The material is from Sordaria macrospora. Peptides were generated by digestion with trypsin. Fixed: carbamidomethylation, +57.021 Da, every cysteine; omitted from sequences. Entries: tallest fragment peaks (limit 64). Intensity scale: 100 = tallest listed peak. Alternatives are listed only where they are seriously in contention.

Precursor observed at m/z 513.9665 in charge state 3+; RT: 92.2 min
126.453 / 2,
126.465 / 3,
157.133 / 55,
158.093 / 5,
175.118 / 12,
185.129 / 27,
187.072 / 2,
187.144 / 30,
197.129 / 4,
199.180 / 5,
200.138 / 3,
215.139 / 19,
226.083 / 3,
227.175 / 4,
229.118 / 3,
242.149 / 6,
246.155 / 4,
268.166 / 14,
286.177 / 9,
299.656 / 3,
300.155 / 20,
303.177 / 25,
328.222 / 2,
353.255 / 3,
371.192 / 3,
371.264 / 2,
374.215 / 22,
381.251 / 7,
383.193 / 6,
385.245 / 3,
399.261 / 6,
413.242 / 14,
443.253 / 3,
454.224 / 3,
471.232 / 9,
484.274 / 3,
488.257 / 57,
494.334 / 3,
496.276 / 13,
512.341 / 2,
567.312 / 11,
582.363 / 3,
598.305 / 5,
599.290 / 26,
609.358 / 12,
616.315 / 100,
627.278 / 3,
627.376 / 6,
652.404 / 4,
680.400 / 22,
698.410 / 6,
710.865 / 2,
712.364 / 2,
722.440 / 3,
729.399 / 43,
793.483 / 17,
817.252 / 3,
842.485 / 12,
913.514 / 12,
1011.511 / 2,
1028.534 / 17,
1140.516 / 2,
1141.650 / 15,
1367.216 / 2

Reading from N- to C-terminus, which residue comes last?
Arginine, R.

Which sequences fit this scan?
  ALTILDALIQNAGAR (confidence 0.99)

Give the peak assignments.
157.133 a2+, 158.093 y1-NH3+, 175.118 y1+, 185.129 b2+, 187.072 DA internal, 187.144 LT-CO internal, 197.129 LT-H2O internal, 199.180 IL-CO internal, 215.139 LT internal, 227.175 IL internal, 229.118 LD internal, 242.149 IQ internal, 246.155 y2+, 268.166 b3-H2O+, 286.177 b3+, 300.155 LDA internal, 303.177 y3+, 328.222 LTI internal, 371.264 a4+, 374.215 y4+, 381.251 b4-H2O+, 399.261 b4+, 413.242 ILDA internal, 443.253 TILD internal, 471.232 y5-NH3+, 488.257 y5+, 494.334 b5-H2O+, 512.341 b5+, 599.290 y6-NH3+, 609.358 b6-H2O+, 616.315 y6+, 627.376 b6+, 680.400 b7-H2O+, 698.410 b7+, 712.364 y7-NH3+, 729.399 y7+, 793.483 b8-H2O+, 842.485 y8+, 913.514 y9+, 1011.511 y10-NH3+, 1028.534 y10+, 1141.650 y11+